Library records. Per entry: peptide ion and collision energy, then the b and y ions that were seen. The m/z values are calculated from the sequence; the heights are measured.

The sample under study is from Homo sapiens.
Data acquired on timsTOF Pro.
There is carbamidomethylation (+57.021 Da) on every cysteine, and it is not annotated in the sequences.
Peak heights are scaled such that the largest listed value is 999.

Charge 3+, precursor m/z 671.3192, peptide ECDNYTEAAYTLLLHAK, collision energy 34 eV
290.081	235	b2
355.209	477	y3
398.258	239	y7^2
405.107	99	b3
468.293	487	y4
515.308	146	y9^2
519.150	474	b4
550.827	251	y10^2
581.377	697	y5
615.348	204	y11^2
665.872	347	y12^2
682.214	391	b5
694.461	999	y6
783.261	32	b6
795.509	623	y7
804.425	35	y14^2
861.938	258	y15^2
912.304	127	b7
958.572	439	y8
983.341	130	b8
1029.609	92	y9
1054.378	235	b9
1100.646	137	y10
1229.689	124	y11
1330.737	32	y12

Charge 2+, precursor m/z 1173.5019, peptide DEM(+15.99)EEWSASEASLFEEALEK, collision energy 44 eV
276.155	218	y2
389.239	270	y3
392.112	241	b3
460.277	440	y4
521.155	597	b4
589.319	218	y5
650.197	999	b5
718.362	459	y6
836.277	696	b6
865.430	294	y7
923.309	350	b7
978.514	544	y8
994.346	260	b8
1065.546	204	y9
1081.378	161	b9
1136.583	445	y10
1210.421	275	b10
1265.626	109	y11
1281.458	52	b11
1352.658	294	y12
1368.490	47	b12
1423.695	336	y13
1481.574	57	b13
1510.727	180	y14

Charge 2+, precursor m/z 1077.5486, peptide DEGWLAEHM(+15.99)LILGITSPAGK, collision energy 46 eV
204.134	374	y2
302.098	219	b3
372.224	406	y4
459.256	502	y5
488.178	267	b4
560.304	999	y6
601.262	112	b5
672.299	283	b6
673.388	230	y7
730.409	299	y8
801.341	155	b7
843.493	320	y9
956.578	315	y10
1069.662	118	y11
1085.436	299	b9
1311.604	256	b11
1353.756	208	y13
1482.798	289	y14

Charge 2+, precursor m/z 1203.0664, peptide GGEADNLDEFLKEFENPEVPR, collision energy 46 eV
244.093	448	b3
272.172	999	y2
371.240	431	y3
430.157	276	b5
544.200	732	b6
597.336	766	y5
657.284	465	b7
711.378	465	y6
772.311	560	b8
901.353	224	b9
987.489	422	y8
1116.532	370	y9
1244.627	95	y10
1289.601	431	b12
1357.711	422	y11

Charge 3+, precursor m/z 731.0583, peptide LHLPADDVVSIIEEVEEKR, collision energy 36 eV
251.150	681	b2
303.214	445	y2
364.234	999	b3
395.209	445	y6^2
516.272	427	y8^2
561.299	409	y4
616.330	972	y10^2
660.367	272	y5
762.378	863	b7
789.410	826	y6
861.446	300	b8
914.470	581	y16^2
918.453	726	y7
960.515	345	b9
971.012	418	y17^2
1031.537	390	y8
1144.621	372	y9
1160.631	100	b11
1231.653	91	y10
1330.721	227	y11

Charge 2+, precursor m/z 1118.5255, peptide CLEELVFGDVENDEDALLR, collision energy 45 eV
274.122	445	b2
288.203	326	y2
401.287	415	y3
403.165	999	b3
472.324	544	y4
532.207	524	b4
587.351	495	y5
645.291	396	b5
744.360	406	b6
831.421	554	y7
891.428	99	b7
1074.506	198	y9
1345.623	495	y12
1492.691	613	y13

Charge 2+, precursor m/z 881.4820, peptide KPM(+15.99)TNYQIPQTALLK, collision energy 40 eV
260.197	535	y2
373.190	563	b3
373.281	549	y3
444.318	605	y4
474.238	647	b4
545.366	676	y5
588.281	506	b5
673.424	535	y6
751.344	183	b6
770.477	999	y7
879.403	155	b7
883.561	591	y8
992.487	943	b8
1174.683	605	y10
1318.646	295	b11

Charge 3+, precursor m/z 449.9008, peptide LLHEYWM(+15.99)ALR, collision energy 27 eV
253.641	999	y4^2
288.203	880	y2
359.240	706	y3
364.234	912	b3
493.277	531	b4
495.231	380	b7^2
506.276	698	y4
561.263	341	y8^2
617.805	285	y9^2
656.340	254	b5
692.355	396	y5
842.420	436	b6
855.418	412	y6
1121.520	190	y8

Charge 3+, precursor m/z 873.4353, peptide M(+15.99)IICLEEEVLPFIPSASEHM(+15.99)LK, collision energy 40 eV
261.127	558	b2
374.211	500	b3
407.232	519	y3
459.721	666	y8^2
508.247	901	y9^2
534.241	206	b4
544.291	656	y4
564.790	735	y10^2
647.326	617	b5
673.334	108	y5
686.850	402	y12^2
743.392	519	y13^2
760.366	490	y6
776.368	108	b6
792.926	431	y14^2
831.403	549	y7
905.411	392	b7
918.435	460	y8
986.490	108	y17^2
1015.488	999	y9
1034.453	509	b8
1043.032	225	y18^2
1133.522	637	b9
1246.606	108	b10
1372.693	314	y12

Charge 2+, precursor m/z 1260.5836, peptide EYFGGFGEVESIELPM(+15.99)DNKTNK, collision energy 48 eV
554.225	643	b5
604.341	203	y5
866.404	440	y7
963.456	390	y8
986.425	999	b9
1405.699	525	y12

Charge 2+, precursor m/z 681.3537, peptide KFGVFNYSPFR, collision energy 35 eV
276.171	311	b2
419.240	451	y3
432.261	599	b4
506.272	718	y4
579.329	326	b5
669.336	548	y5
693.372	326	b6
783.378	888	y6
930.447	488	y7
1029.515	437	y8
1086.537	999	y9
1233.605	237	y10

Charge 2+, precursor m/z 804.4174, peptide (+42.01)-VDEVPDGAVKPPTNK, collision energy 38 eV
257.113	366	b2
362.203	360	y3
386.156	999	b3
485.224	473	b4
556.309	420	y5
684.404	73	y6
697.304	186	b6
783.472	266	y7
825.362	380	b8
854.509	146	y8
911.531	266	y9
1123.611	506	y11